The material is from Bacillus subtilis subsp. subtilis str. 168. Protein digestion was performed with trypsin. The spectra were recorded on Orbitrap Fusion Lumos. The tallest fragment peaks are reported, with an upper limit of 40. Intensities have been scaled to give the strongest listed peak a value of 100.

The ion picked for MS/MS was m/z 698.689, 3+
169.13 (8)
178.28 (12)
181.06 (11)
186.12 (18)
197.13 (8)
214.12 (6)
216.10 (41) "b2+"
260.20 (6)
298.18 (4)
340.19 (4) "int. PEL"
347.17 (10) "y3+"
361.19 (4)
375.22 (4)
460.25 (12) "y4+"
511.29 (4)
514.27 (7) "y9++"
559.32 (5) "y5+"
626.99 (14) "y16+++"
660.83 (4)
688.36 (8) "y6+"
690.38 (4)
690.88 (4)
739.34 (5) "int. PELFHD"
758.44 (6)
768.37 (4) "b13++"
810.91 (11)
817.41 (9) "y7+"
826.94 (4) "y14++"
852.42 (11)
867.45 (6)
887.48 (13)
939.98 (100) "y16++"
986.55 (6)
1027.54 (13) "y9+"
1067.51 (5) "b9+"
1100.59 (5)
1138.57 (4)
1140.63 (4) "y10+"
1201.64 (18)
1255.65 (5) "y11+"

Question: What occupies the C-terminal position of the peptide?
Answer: The residue is arginine (R).

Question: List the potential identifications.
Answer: SQPELFHDLPLEEVIGDR, very strong